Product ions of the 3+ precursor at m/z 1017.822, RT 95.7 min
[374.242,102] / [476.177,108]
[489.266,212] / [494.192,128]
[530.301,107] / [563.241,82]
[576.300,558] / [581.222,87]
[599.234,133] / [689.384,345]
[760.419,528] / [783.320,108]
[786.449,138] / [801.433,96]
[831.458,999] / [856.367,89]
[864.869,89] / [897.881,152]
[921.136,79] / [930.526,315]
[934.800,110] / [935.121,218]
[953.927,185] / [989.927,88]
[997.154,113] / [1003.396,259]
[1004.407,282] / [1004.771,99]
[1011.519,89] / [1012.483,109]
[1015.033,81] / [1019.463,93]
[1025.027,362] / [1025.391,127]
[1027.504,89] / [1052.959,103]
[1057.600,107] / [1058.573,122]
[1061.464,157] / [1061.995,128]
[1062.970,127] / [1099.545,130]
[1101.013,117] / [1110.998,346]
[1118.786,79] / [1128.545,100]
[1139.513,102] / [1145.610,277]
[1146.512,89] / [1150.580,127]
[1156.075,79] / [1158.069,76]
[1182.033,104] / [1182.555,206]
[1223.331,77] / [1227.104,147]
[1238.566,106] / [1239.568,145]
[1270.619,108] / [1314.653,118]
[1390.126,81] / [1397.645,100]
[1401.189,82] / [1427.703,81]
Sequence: SYSSSSGSLM[+15.9949]PSLENLDLSQVAAISNDLK, carrying a sodium ion in place of a proton (+21.982 Da) at an undetermined site (0.40) / none of these (0.60)
Observed mass: 3050.444 Da
Marked peaks: 831.458 y8, 576.300 y5, 760.419 y7, 1025.027 y19^2+, 689.384 y6, 930.526 y9, 1004.407 b10 isotope, 1145.610 y11, 1003.396 b10, 489.266 y4, 1227.104 y23^2+, 599.234 b6, 494.192 b5-H2O, 1058.573 y10, 1270.619 y24^2+, 856.367 b9, 581.222 b6-H2O, 1401.189 y27^2+

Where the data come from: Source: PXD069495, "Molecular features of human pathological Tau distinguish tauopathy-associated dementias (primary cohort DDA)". Organism(s): Homo sapiens. Conditions of this sample: material: cerebral cortex; clinical group: chronic traumatic encephalopathy; extract: sarkosyl-insoluble fraction. Proteins were proteolysed with trypsin. Run on timsTOF Pro.